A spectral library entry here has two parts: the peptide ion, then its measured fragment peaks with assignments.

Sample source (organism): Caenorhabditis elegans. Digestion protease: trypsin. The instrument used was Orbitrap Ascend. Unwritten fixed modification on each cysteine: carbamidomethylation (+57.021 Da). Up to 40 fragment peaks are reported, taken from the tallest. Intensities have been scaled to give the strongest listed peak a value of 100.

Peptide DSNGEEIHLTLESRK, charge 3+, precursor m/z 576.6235
[
110.071   7 immonium H
130.050   11
157.061   9
175.071   58 a2
203.066   21 b2
221.084   11
303.214   7 y2
355.070   59
390.245   12 y3
492.287   21 y8^2
497.921   8
503.595   8
509.271   8 y13^3
519.289   11 y4
524.263   11
532.606   9
532.940   11
541.644   13
548.827   20 y9^2
564.945   16
570.621   17 parent-H2O^3
570.951   44 parent-NH3^3
604.345   9 y10-H2O^2
613.349   34 y10^2
632.379   10
677.869   17 y11^2
706.381   100 y12^2
733.421   32 y6
745.883   10
746.381   10
754.890   37 y13-NH3^2
761.379   8
762.379   12
763.401   86 y13^2
798.404   8 y14-NH3^2
803.397   13
811.912   12
812.405   28
846.505   23 y7
983.562   19 y8
]
Conf.: 99%

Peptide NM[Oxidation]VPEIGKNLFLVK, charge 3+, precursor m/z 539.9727
[
129.102   7 y1-H2O
130.086   4 y1-NH3
147.113   9 y1
170.092   7
181.061   13
186.124   3 int(GK)
198.087   6 b2-CH4SO
199.108   3 int(PE-CO)
219.116   3
221.092   11
227.103   7 int(PE)
235.108   4
245.059   4 b2-NH3
246.181   4 y2
262.086   27 b2
299.106   5
361.154   6 b3
419.923   3 y11^3
459.792   3 y8^2
498.961   9
506.334   3 y4
507.289   21
512.965   11
516.335   9 y9^2
518.640   7 parent-CH4SO^3
528.622   10
580.857   3 y10^2
629.382   100 y11^2
645.345   5
678.916   41 y12^2
714.902   3
733.461   7 y6
752.433   6 y13^2
757.425   4
918.576   9 y8
1012.579   3
1031.661   7 y9
1111.650   4
1160.707   3 y10
1257.753   3 y11
]
Conf.: 99%

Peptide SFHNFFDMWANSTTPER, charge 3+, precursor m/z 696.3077
[
110.071   6 immonium H
120.081   10 immonium F
130.065   23
143.479   9
159.092   93 immonium W
175.119   12 y1
187.086   8
199.180   6
327.663   7
372.166   9 b3
384.187   7 y3-NH3
401.214   30 y3
486.210   9 b4
502.262   30 y4
592.751   9
603.310   45 y5
606.750   13 b9^2
633.278   11 b5
642.268   17 b10^2
654.320   6
690.343   45 y6
690.635   10 parent-NH3^3
742.807   6 b12^2
780.345   7 b6
786.374   10 y7-H2O
787.359   23 y7-NH3
804.384   100 y7
857.410   8 y8-H2O
858.396   30 y8-NH3
875.421   63 y8
895.372   43 b7
996.509   12
998.417   10 a8
1026.413   81 b8
1044.474   7 y9-NH3
1061.502   14 y9
1154.470   10
1166.611   18
1212.491   18 b9
1283.527   13 b10
]
Conf.: 99%

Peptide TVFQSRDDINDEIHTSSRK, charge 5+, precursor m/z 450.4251
[
110.071   12 immonium H
120.081   50 immonium F
120.568   7
128.107   7
129.102   23 y1-H2O
165.102   8
173.128   100 a2
175.119   15
200.139   15
201.123   17 b2
349.190   7 y6-H2O^2
358.196   15 y6^2
371.240   30
375.164   7
414.737   12 y7^2
417.708   7 b7^2
440.753   13
441.261   13
470.256   7 y8-H2O^2
472.288   15
477.279   7 y4
479.260   8 y8^2
508.494   14
508.745   13
512.748   9
536.773   23 y9^2
578.325   21 y5
585.282   8 y10-NH3^2
585.947   17
591.622   21 y15^3
593.794   19 y10^2
622.961   9
628.635   18
634.308   12 y16^3
672.404   28
673.398   13
715.387   14 y6
743.443   10
749.322   24
949.435   11 b8
]
Conf.: 99%

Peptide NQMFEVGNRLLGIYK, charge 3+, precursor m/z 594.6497
[
115.050   4
120.081   11 immonium F
129.102   9 y1-H2O
130.086   5 y1-NH3
132.077   27
136.076   10 immonium Y
147.113   12 y1
171.113   10 int(LG)
209.056   9
226.082   22 b2-NH3
242.150   9
243.109   37 b2
298.085   5
310.176   17 y2
340.096   7
355.070   13
357.068   12
374.149   8 b3
480.282   6 y4
517.312   16 y9^2
550.633   8
550.966   9
566.846   24 y10^2
569.295   5
577.626   6
582.972   19
583.302   44
631.367   29 y11^2
704.901   80 y12^2
719.419   8
760.894   6
770.421   100 y13^2
825.937   6 y14-NH3^2
833.463   15
839.442   14
946.547   6
1017.584   8
1033.619   7 y9
1099.626   7
1230.667   8
]
Conf.: 99%

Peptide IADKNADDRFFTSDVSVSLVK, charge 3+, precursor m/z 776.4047
[
120.081   20 immonium F
120.563   18
120.567   40
120.574   51
120.578   18
129.102   36 y1-H2O
130.086   22 y1-NH3
143.478   21
147.113   32 y1
157.133   23 a2
185.129   19 b2
244.128   28 int(DK)
246.181   25 y2
583.787   18
715.028   54 y19^3
728.355   24 b7
738.700   32 y20^3
739.040   63 y20^3 iso1
742.908   17 y13^2
770.395   26 parent-H2O^3
798.866   17 b14^2
800.424   75 y14^2
846.473   16
883.410   18 b16-NH3^2
886.075   17
893.460   30 y16^2
893.948   27
919.090   15
950.476   73 y17^2
950.975   100 y17^2 iso1
968.448   26
976.456   23 b18-NH3^2
984.962   16 b18^2
1014.517   15 y18^2
1015.019   22 y18^2 iso1
1041.502   18 b19^2
1072.033   53 y19^2
1072.539   81 y19^2 iso1
1107.553   26 y20^2
1141.603   21
]
Conf.: 90%